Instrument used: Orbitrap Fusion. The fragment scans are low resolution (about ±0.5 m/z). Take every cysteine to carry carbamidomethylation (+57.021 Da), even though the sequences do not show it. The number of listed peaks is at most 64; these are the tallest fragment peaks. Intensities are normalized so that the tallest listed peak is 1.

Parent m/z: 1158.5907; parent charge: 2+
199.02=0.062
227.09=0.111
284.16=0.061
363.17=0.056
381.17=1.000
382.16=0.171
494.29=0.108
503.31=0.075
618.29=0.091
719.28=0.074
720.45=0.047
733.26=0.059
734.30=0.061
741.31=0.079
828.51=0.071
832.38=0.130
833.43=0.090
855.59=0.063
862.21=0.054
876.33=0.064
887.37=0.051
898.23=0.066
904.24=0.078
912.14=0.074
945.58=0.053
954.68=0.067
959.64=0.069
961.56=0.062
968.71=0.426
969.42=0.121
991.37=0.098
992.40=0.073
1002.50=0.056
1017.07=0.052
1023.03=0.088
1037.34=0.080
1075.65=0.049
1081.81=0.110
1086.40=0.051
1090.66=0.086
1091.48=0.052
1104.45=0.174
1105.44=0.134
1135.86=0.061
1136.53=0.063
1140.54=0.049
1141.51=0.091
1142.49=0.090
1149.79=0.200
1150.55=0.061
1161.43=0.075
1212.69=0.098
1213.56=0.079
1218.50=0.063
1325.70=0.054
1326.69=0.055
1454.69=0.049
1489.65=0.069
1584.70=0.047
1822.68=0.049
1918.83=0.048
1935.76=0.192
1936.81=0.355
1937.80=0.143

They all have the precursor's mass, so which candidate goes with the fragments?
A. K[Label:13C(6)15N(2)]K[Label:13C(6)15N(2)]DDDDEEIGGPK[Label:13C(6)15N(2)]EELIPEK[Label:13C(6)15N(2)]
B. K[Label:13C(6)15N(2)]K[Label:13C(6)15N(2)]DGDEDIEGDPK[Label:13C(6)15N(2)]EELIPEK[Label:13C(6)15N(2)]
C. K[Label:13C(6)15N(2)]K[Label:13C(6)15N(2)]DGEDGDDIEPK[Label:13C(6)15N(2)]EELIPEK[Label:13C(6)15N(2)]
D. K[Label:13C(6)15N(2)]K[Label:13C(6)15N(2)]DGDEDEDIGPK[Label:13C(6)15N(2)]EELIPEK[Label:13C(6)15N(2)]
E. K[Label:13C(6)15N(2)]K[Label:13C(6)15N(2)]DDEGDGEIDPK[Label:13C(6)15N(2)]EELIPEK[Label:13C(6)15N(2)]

K[Label:13C(6)15N(2)]K[Label:13C(6)15N(2)]DDDDEEIGGPK[Label:13C(6)15N(2)]EELIPEK[Label:13C(6)15N(2)], option A. Matched fragment ions of the b and y series: 22 for A, 13 for B, 12 for C, 13 for D and 15 for E.

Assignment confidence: high
Marked peaks: 284.16 y2, 381.17 y3, 494.29 y4, 1212.69 y11, 1325.70 y12, 1454.69 y13, 1090.66 y19++, 503.31 b4, 618.29 b5, 733.26 b6, 862.21 b7, 991.37 b8, 1104.45 b9, 1161.43 b10, 1218.50 b11, 1935.76 b17, 968.71 b17++, 1017.07 b18++, 363.17 y3-H2O, 1086.40 b9-H2O, 1918.83 b17-NH3, 1149.79 precursor-H2O++, 382.16 y3 13C, 992.40 b8 13C, 1105.44 b9 13C, 1213.56 y11 13C, 1326.69 y12 13C